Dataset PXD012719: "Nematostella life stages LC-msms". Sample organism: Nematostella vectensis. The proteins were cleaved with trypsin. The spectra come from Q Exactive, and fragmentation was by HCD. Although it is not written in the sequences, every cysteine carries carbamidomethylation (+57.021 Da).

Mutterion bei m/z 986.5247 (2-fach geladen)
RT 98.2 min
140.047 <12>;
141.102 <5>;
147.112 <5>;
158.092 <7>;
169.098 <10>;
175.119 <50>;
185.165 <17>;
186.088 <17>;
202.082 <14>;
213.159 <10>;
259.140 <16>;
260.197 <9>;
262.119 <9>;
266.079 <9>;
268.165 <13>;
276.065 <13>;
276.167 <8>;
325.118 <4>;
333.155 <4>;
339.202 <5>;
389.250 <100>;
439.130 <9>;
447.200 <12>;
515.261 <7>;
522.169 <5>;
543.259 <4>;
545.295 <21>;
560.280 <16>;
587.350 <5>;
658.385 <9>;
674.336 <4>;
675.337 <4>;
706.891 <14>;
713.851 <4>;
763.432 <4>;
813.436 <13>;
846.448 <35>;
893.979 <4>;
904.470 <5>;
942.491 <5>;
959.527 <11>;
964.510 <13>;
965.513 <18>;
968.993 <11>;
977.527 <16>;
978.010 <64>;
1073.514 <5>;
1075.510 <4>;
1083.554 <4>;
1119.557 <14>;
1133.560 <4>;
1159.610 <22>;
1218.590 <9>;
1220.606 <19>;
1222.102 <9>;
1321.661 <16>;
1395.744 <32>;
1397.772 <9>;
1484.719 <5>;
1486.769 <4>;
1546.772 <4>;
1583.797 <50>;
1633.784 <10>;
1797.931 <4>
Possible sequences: {"ANFNLPRPIMLNSDLTR": "secure, 99%"}
Mods: none | Formula: C86H142N26O25S | Monoisotopic mass: 1971.0360 Da | Bonds covered: 8 of 16 | Source protein: Large ribosomal subunit protein uL4 C-terminal domain-containing protein (NEMVEDRAFT_v1g237610, A7SZ61)
Fragment matches: 175.119 -> y1 | 276.167 -> y2 | 389.250 -> y3 | 1159.610 -> y10 | 706.891 -> y12^2 | 763.432 -> y13^2 | 893.979 -> y15^2 | 186.088 -> b2 | 333.155 -> b3 | 447.200 -> b4 | 560.280 -> b5 | 813.436 -> b7 | 1583.797 -> b14 | 1797.931 -> b16 | 259.140 -> y2-NH3 | 1395.744 -> y12-NH3 | 942.491 -> y16-NH3^2 | 543.259 -> b5-NH3 | 158.092 -> a2 | 977.527 -> precursor-H2O^2 | 978.010 -> precursor-NH3^2 | 202.082 -> NS internal | 262.119 -> NF internal